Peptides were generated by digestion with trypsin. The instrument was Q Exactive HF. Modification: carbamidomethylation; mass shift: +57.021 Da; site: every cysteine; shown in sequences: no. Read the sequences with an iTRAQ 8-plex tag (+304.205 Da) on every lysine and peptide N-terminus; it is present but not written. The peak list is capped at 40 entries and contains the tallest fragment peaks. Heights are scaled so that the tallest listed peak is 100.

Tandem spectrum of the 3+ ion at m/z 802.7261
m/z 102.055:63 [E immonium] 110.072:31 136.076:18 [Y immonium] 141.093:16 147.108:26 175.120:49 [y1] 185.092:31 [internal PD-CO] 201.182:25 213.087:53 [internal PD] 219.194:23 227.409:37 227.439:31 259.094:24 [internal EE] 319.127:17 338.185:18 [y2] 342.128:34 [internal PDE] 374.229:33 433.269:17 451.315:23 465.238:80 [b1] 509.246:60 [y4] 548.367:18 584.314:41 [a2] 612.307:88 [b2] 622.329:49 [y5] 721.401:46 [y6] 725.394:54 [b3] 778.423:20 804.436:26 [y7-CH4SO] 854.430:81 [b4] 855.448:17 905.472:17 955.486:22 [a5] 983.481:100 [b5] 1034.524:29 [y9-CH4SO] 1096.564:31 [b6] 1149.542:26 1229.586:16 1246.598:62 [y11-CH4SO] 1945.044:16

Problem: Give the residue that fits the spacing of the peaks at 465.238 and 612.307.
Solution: They sit 147.069 apart, and that matches phenylalanine (F) (residue mass 147.068).

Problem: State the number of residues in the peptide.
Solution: Its length is 17 residues.

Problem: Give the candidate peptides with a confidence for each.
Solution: CFIEEIPDETM[Oxidation]VIGNYR - 99%

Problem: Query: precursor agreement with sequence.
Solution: The calculated m/z comes out at 802.7256, for an error of +0.6 ppm.

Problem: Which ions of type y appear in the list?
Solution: y1, y2, y4, y5 and y6.